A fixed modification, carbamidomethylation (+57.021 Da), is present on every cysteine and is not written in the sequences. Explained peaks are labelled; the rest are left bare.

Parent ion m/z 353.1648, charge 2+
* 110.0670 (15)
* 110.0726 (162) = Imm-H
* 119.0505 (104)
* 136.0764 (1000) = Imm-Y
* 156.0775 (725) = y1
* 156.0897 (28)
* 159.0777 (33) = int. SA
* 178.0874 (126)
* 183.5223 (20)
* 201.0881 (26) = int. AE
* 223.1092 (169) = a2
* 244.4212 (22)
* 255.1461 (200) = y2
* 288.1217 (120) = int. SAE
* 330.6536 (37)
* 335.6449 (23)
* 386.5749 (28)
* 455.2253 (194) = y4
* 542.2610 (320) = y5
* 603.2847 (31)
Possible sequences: {"YSAEVH": "95%"}
Modified residues: none
Formula: C31H44N8O11
Theoretical neutral mass: 704.3130 Da
Order not shown by the fragments: A3-E4

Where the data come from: Material from Homo sapiens was analysed. MS2 fragmentation method: HCD.